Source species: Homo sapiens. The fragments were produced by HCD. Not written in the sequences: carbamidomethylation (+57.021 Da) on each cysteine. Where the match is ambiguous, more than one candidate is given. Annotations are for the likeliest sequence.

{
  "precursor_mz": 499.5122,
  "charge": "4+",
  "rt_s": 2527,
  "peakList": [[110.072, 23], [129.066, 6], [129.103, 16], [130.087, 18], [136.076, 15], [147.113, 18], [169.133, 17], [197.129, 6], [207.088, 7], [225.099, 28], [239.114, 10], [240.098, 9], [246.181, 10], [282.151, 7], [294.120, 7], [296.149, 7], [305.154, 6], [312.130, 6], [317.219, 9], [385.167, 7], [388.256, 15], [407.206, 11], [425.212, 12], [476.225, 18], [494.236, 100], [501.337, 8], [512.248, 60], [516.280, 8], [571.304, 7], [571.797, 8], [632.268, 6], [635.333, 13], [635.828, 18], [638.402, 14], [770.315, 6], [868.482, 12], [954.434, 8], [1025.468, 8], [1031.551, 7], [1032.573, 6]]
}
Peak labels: y1 147.113 | y2 246.181 | y3 317.219 | y4 388.256 | y5 501.337 | y6 638.402 | y8 868.482 | y9 1031.551 | y9(2+) 516.280 | b2 225.099 | b3 312.130 | b4 425.212 | b5 512.248 | b6(2+) 305.154 | y1-H2O 129.103 | y1-NH3 130.087 | y10-H2O(2+) 571.304 | y10-NH3(2+) 571.797 | y11-H2O(2+) 635.333 | y11-NH3(2+) 635.828 | b2-H2O 207.088 | b3-H2O 294.120 | b4-H2O 407.206 | b5-H2O 494.236 | b6-H2O(2+) 296.149 | int PV-CO 169.133 | int PV 197.129 | H immonium 110.072 | Y immonium 136.076
Best match: HSSLSPVQQYTEHLAAVK - confident, 99%
Mods: none
Chemical formula: C88H139N25O28
Theoretical neutral mass: 1994.0221 Da
Order not fixed by the main ion series: H1-S2, V7-Q9, T11-E12